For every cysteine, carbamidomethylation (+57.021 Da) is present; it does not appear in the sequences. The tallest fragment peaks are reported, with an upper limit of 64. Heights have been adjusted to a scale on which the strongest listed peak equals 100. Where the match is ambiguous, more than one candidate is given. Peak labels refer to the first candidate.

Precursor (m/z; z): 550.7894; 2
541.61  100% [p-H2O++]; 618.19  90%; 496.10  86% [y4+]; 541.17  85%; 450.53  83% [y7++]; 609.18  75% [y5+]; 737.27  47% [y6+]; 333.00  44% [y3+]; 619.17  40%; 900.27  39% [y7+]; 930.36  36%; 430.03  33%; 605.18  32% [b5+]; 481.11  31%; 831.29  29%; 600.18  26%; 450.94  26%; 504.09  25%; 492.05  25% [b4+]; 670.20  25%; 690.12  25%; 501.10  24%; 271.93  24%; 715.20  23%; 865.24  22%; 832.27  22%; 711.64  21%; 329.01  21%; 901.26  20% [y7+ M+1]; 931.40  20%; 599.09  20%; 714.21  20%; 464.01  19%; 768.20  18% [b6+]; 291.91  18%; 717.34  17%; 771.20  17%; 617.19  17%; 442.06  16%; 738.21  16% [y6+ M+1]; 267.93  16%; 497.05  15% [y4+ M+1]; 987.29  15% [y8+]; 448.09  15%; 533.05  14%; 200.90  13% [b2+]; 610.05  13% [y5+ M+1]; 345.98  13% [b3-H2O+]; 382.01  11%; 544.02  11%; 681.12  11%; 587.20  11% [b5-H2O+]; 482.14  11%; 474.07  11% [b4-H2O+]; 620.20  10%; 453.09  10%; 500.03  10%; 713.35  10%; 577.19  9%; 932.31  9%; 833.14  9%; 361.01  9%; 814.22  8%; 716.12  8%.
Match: LSYQLYSAR
Probability correct: 99%
Could also be: none
Precursor mass error: -1.8 ppm | Intensity explained: 41% | Measured neutral mass: 1099.564 Da

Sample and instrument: Source organism: Rhizobium cf. leguminosarum. Proteins were subjected to digestion with trypsin. How were the spectra acquired? On LTQ Orbitrap Elite, using CID. Fragments were measured at unit resolution, so match them within 0.5 m/z.